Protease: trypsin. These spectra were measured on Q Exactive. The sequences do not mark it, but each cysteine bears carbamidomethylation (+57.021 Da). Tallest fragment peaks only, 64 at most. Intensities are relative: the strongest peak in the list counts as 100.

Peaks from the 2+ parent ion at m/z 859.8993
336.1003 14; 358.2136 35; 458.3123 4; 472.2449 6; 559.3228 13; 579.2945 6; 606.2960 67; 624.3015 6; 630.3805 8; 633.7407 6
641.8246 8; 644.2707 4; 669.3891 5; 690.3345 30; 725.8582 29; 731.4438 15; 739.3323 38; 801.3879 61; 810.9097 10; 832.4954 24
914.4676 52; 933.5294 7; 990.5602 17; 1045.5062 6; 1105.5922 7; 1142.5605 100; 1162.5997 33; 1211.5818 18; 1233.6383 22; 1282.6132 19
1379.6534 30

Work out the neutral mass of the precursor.
That works out to 1717.784 Da: (m/z − 1.00728) × 2.

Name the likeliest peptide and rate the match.
1. GIAPAS(ph)PMLGNASNPNK (99%)

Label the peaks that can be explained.
mz,ion
358.2136,y3
472.2449,y4
606.2960,y12-H3PO4^2
641.8246,y13-H3PO4^2
690.3345,y14-H3PO4^2
725.8582,y15-H3PO4^2
739.3323,y14^2
801.3879,y8
810.9097,prec-H3PO4^2
914.4676,y9
1045.5062,y10
1142.5605,y11
1211.5818,y12-H3PO4
1282.6132,y13-H3PO4
1379.6534,y14-H3PO4

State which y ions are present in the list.
y3, y4, y8, y9, y10, y11 and y14.

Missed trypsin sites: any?
The peptide contains none.

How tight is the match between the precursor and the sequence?
Referenced to the computed m/z of 859.9002, the error is -1.1 ppm.